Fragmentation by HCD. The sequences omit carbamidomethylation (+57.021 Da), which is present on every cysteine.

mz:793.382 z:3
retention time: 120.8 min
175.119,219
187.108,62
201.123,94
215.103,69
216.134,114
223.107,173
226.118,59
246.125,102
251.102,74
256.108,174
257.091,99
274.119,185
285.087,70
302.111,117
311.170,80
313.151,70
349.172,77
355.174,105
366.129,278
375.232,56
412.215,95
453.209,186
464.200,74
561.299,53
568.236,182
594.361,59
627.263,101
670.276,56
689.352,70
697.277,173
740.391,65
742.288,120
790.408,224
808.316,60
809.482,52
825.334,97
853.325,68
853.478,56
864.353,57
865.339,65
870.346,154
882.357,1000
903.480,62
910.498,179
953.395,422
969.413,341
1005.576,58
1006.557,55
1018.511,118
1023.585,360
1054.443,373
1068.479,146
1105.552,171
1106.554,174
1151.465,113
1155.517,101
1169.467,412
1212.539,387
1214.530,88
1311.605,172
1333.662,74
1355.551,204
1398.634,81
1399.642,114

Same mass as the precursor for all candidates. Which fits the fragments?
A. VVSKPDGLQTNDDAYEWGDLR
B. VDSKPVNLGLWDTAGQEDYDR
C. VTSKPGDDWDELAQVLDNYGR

Choose B, VDSKPVNLGLWDTAGQEDYDR. Ion matches (b and y): 1 for A, 15 for B and 2 for C.

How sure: secure
Ions assigned:
ion	m/z
y1	175.12
y3	453.21
y4	568.24
y5	697.28
y6	825.33
y7	882.36
y8	953.40
y9	1054.44
y10	1169.47
y11	1355.55
b2	215.10
b7	740.39
b8	853.48
b9	910.50
b10	1023.59
y6-NH3	808.32
y7-H2O	864.35
y7-NH3	865.34
y10-H2O	1151.47
b4-H2O	412.22
b10-H2O	1005.58
b10-NH3	1006.56
a2	187.11
int. SK	216.13
int. WD	302.11
int. PVN	311.17
int. PVNLGL	594.36
Another precursor seems to contribute: WSVGSVVQDYDSDK [z=2] - b2 274.12, y3 349.17, y4 464.20, y5 627.26, y6 742.29, y7 870.35, y8 969.41, y9 1068.48, y10 1155.52, y11 1212.54, y12 1311.61, y13 1398.63